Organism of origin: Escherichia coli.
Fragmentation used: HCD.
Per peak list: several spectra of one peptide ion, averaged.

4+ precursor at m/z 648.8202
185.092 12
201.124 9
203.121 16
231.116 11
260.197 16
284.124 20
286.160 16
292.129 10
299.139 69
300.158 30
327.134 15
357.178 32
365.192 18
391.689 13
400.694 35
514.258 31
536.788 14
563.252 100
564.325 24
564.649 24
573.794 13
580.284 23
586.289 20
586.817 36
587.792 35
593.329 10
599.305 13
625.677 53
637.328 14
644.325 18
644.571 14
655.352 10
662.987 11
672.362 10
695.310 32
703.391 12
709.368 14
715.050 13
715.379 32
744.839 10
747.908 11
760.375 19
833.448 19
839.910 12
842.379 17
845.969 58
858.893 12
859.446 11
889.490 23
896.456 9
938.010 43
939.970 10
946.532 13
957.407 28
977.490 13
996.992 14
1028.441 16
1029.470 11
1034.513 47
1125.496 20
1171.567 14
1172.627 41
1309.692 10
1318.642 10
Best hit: HNLPHN[Deamidated]SLNFVFHGGSGSTAQEIK
ID confidence: low
Other candidates: HNLPHNSLN[Deamidated]FVFHGGSGSTAQEIK (very low)
The peaks do not settle the modification site.
Organism: Escherichia coli
Assigned peaks under the best match: 260.197 y2, 286.160 y5-NH3++, 300.158 b5++, 365.192 b3, 586.289 y12++, 599.305 b5, 644.325 parent-H2O++++, 644.571 parent-NH3++++, 672.362 y6-NH3, 839.910 y16++, 896.456 y17++, 939.970 y18++, 977.490 y10, 1034.513 y11, 1171.567 y12, 1318.642 y13